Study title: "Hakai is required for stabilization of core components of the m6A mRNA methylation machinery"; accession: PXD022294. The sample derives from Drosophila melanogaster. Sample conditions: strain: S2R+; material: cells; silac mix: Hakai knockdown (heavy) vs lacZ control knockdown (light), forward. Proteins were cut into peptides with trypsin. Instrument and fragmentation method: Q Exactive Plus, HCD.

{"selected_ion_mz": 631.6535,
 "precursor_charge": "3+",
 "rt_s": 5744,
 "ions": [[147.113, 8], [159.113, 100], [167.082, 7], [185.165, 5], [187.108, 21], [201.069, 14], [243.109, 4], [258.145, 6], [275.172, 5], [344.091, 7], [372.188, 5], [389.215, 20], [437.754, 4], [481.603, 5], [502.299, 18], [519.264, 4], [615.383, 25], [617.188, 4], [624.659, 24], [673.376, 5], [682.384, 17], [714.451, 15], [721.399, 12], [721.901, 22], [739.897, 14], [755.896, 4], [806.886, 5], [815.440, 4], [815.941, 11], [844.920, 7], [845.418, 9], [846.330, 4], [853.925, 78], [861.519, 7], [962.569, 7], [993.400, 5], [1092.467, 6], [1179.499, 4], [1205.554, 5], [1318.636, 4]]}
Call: SVC[+125.0477]DGTDKTFVLINQK, probability 99%
Formula: C82H133N21O28S; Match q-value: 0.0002; From protein: Chaperonin containing TCP1 subunit 6 (CCT6, Q9VXQ5); Observed mass: 1891.939 Da; Residues the ladder does not order: S1-V2, G5-K8
Fragment assignments: a2+ 159.11; y14++ 853.93; y5+ 615.38; b2+ 187.11; y3+ 389.22; y4+ 502.30; y12++ 682.38; y6+ 714.45; y13++ 739.90; y14-NH3++ 845.42; y1+ 147.11; y8+ 962.57; y7+ 861.52; internal C[+125.0477]D 344.09; y14-H2O++ 844.92; y2-NH3+ 258.15; y3-NH3+ 372.19; y2+ 275.17; y12-H2O++ 673.38; b10+ 1179.50; internal NQ 243.11